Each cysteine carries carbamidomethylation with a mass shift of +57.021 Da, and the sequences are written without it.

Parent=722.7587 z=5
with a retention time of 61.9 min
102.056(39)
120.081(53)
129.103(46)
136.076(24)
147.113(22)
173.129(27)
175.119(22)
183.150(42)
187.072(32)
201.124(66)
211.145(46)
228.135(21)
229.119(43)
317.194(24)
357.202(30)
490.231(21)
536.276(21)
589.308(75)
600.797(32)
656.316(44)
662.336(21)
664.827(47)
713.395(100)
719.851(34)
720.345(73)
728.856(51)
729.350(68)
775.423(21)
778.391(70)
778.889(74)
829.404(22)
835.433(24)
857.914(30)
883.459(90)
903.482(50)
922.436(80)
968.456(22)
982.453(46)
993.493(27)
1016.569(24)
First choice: LDFNPPHVHGIDDVTGEPLVQQEDDKPEAVAAR via the M+1 peak
Confidence: fairly high
Modified residues: none; Formula: C157H242N44O54; Calculated monoisotopic mass: 3607.7543 Da
Explained peaks: y7 (713.395) | y16 2+ (883.459) | b17 2+ (922.436) | y16 3+ (589.308) | y14 2+ iso1 (778.889) | b13-H2O 2+ (720.345) | y14 2+ (778.391) | b13 2+ (729.350) | a2 (201.124) | imm(F) (120.081) | y13 2+ (728.856) | y12 2+ (664.827) | int PL (211.145) | y12-NH3 2+ (656.316) | b2 (229.119) | int PL-CO (183.150) | imm(E) (102.056) | y13-H2O 2+ (719.851) | y11 2+ (600.797) | int GE (187.072) | b16 2+ (857.914) | y7 2+ (357.202) | y3 (317.194) | y1 (175.119) | b15 2+ (829.404) | y10 2+ (536.276) | b4 (490.231) | int VQ (228.135)

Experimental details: Species: Homo sapiens. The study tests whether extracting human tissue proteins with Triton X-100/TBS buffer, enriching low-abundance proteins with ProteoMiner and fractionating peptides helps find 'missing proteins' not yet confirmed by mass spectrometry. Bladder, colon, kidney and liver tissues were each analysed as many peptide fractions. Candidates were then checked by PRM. The sample: material: kidney tissue; method: LC-MS/MS, Q Exactive HF. Frag. method: HCD.